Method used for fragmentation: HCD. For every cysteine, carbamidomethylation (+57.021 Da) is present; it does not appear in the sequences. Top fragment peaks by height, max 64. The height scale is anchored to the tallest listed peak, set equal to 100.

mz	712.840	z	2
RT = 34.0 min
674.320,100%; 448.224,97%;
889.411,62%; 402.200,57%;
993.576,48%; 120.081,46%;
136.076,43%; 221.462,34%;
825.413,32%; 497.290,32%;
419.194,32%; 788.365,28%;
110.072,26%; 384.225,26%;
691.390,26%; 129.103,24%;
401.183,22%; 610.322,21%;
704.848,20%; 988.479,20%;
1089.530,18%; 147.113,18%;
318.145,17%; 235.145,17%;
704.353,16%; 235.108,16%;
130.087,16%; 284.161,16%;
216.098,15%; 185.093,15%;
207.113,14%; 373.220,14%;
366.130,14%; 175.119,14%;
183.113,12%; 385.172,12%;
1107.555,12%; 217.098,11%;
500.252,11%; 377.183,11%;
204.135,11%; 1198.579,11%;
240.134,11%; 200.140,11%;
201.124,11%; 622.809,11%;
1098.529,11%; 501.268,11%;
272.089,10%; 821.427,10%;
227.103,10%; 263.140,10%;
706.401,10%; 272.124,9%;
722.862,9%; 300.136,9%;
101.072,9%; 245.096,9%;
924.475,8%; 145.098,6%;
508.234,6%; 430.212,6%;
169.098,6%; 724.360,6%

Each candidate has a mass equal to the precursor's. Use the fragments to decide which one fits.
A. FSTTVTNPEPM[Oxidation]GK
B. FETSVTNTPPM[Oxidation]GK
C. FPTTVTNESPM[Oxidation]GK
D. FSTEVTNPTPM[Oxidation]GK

FSTTVTNPEPM[Oxidation]GK, labeled A. Compare the matched b and y ions: 9 for A, 3 for B, 3 for C and 5 for D.

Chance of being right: 99%
Matched peaks:
674.32 → y6
448.22 → y4
889.41 → y8
120.08 → imm. F
825.41 → y8-64
419.19 → b4-18
788.37 → y7
384.23 → y4-64
129.10 → y1-18
610.32 → y6-64
988.48 → y9
1089.53 → y10
147.11 → y1
318.15 → b3-18
235.11 → b2
130.09 → y1-17
207.11 → a2
217.10 → b2-18
204.14 → y2
924.48 → y9-64
430.21 → y4-18
724.36 → y7-64